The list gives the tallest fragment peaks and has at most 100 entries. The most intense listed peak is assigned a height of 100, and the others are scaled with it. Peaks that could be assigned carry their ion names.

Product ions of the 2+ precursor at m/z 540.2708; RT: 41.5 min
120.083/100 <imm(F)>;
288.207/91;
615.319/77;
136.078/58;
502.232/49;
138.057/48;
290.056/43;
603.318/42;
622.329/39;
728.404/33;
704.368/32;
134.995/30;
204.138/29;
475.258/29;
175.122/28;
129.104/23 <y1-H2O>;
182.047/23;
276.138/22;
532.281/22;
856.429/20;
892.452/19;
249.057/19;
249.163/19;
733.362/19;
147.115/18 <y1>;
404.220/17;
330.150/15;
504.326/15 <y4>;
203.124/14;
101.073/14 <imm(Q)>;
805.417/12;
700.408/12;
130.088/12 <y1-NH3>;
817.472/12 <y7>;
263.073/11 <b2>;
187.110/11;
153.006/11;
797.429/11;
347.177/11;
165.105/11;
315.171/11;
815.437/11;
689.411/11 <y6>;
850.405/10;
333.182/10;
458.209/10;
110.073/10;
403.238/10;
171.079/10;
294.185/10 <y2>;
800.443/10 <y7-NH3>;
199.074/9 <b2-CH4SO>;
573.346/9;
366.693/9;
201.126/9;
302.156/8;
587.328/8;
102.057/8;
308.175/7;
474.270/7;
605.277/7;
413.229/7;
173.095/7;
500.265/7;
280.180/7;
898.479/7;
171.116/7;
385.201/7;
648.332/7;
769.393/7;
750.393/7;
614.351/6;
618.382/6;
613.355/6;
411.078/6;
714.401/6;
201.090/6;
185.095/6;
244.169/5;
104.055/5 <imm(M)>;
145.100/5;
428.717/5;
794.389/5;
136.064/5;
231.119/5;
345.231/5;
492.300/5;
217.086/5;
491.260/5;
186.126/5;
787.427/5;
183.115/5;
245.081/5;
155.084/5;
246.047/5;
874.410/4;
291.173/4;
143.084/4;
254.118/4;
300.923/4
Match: DM[Oxidation]QANPLFK (90%)
PTMs: oxidation on M2
Monoisotopic mass: 1078.5117 Da
Explained intensity: 16%
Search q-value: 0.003
From protein: tRNA uridine(34) hydroxylase (ybfQ, A0A1D2JTH6)
Position in protein: 66-74
Taxon: Brochothrix thermosphacta
Observed mass: 1078.527 Da
Residues the ladder does not order: D1-M2, A4-N5, P6-L7
Another precursor seems to contribute: TRDEILSTTAEDIR (3+), giving y1 175.122, y2 288.207, y3 403.238, b4 502.232, y4 532.281, y5 603.318, b5 615.319, y6 704.368, b6 728.404, y7 805.417, b7 815.437, y8 892.452

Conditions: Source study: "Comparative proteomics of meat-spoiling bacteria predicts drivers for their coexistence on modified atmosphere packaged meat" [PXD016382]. The protein sample was treated with trypsin for digestion. The instrument was Q Exactive HF-X, and the fragmentation method was HCD.